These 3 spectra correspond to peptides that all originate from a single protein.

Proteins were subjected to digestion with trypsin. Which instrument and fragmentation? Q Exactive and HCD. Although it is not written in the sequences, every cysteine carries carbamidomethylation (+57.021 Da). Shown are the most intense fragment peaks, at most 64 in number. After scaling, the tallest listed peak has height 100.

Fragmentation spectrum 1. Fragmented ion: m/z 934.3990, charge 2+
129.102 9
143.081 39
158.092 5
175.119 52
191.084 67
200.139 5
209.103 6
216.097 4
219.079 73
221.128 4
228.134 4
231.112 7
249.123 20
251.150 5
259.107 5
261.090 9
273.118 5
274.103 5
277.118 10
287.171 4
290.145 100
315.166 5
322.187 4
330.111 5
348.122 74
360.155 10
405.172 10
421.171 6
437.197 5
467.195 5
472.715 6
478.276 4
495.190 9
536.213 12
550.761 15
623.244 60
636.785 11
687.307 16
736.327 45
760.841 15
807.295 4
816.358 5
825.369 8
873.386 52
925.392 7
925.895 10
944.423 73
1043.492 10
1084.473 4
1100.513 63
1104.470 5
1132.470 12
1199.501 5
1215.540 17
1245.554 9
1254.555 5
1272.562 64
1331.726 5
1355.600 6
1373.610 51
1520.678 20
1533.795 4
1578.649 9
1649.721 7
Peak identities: y1+ 175.119, y2+ 290.145, y3+ 405.172, y4+ 536.213, y5+ 623.244, y6+ 736.327, y7+ 873.386, y8+ 944.423, y8++ 472.715, y9+ 1043.492, y10+ 1100.513, y10++ 550.761, y11+ 1215.540, y12+ 1272.562, y12++ 636.785, y13+ 1373.610, y13++ 687.307, y14+ 1520.678, y14++ 760.841, y15+ 1649.721, y15++ 825.369, b2+ 219.079, b3+ 348.122, b4+ 495.190, b11+ 1132.470, b12+ 1245.554, b15+ 1578.649, y1-NH3+ 158.092, y2-NH3+ 273.118, y12-H2O+ 1254.555, y13-H2O+ 1355.600, y15-H2O++ 816.358, b3-H2O+ 330.111, b8-H2O+ 807.295, a2+ 191.084, a4+ 467.195, a11+ 1104.470, parent-H2O++ 925.392, internal AH 209.103, internal FT-CO 221.128, internal GVA 228.134, internal FT-H2O 231.112, internal FT 249.123, internal HL 251.150, internal EF-H2O 259.107, internal ME 261.090, internal TGD 274.103, internal EF 277.118, internal AHL 322.187, internal FTGD 421.171, parent-H2O++ iso1 925.895
Peptide: SMEFTGDGVAHLSMDDR, probability 0.99

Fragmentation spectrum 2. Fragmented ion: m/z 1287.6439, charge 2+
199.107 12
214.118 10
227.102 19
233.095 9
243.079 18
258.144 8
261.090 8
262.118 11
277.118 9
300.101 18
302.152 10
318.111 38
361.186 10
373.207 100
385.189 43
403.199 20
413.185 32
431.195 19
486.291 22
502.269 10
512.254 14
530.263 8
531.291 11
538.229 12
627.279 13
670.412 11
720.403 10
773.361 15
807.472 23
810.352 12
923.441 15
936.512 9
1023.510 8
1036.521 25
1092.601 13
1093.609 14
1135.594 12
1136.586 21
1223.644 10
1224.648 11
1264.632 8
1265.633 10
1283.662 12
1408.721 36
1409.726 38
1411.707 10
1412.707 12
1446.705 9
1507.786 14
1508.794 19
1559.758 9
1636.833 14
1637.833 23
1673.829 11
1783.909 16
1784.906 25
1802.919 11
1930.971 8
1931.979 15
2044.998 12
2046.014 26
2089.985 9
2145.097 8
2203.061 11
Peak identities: y3+ 373.207, y4+ 486.291, y6+ 670.412, y7+ 807.472, y8+ 936.512, y10+ 1092.601, y11+ 1223.644, y13+ 1408.721, y14+ 1507.786, y15+ 1636.833, y16+ 1783.909, y17+ 1930.971, y18+ 2044.998, b2+ 261.090, b3+ 318.111, b4+ 431.195, b5+ 530.263, y2-H2O+ 258.144, b2-H2O+ 243.079, b3-H2O+ 300.101, b4-H2O+ 413.185, b5-H2O+ 512.254, b6-NH3+ 627.279, b7-H2O+ 773.361, a2+ 233.095, a4+ 403.199, a5+ 502.269, internal PE-CO 199.107, internal VN 214.118, internal PE 227.102, internal NF 262.118, internal FE 277.118, internal MGI 302.152, internal VNF 361.186, internal NFFE 538.229, y10+ iso1 1093.609, y11+ iso1 1224.648, y13+ iso1 1409.726, y14+ iso1 1508.794, y15+ iso1 1637.833, y16+ iso1 1784.906, y17+ iso1 1931.979, y18+ iso1 2046.014
Peptide: EMGIVNFFEVGQMGVEHALLPEK, probability 0.99

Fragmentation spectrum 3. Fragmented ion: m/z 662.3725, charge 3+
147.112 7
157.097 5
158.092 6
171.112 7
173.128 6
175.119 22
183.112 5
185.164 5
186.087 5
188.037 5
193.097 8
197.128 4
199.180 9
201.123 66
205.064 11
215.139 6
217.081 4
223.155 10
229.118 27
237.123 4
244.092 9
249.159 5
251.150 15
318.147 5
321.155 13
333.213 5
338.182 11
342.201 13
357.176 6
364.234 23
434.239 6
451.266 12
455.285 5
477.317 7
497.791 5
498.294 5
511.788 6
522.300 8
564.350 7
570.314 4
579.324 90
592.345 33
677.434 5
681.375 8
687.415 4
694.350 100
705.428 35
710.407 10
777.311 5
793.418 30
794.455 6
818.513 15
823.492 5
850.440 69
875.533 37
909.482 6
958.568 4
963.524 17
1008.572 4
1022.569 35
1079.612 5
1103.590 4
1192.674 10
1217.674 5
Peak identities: y1+ 175.119, y2+ 338.182, y3+ 451.266, y4+ 522.300, y5+ 579.324, y6+ 694.350, y7+ 793.418, y8+ 850.440, y9+ 963.524, b2+ 229.118, b3+ 342.201, b4+ 455.285, b5+ 592.345, b6+ 705.428, b7+ 818.513, b8+ 875.533, b9+ 1022.569, b9++ 511.788, b11+ 1192.674, y1-NH3+ 158.092, y2-NH3+ 321.155, y3-NH3+ 434.239, y11-CH4SO+ 1103.590, b6-H2O+ 687.415, b9-CH4SO+ 958.568, a2+ 201.123, a5+ 564.350, a6+ 677.434, internal GV 157.097, internal IG 171.112, internal GM[+15.9949] 205.064, internal LH-CO 223.155, internal DGA 244.092, internal LH 251.150, internal IGM[+15.9949] 318.147, internal DGAL 357.176, internal ILH 364.234, internal IILH 477.317
Peptide: DIILHIIGM[+15.9949]IGVDGALYR, probability 0.90

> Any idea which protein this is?
3-isopropylmalate dehydratase large subunit (leuC, A3DHI4, Acetivibrio thermocellus).

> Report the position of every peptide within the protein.
EMGIVNFFEVGQMGVEHALLPEK (88-110), DIILHIIGMIGVDGALYR (177-194), SMEFTGDGVAHLSMDDR (195-211).

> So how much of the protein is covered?
58 out of 419 residues (14%).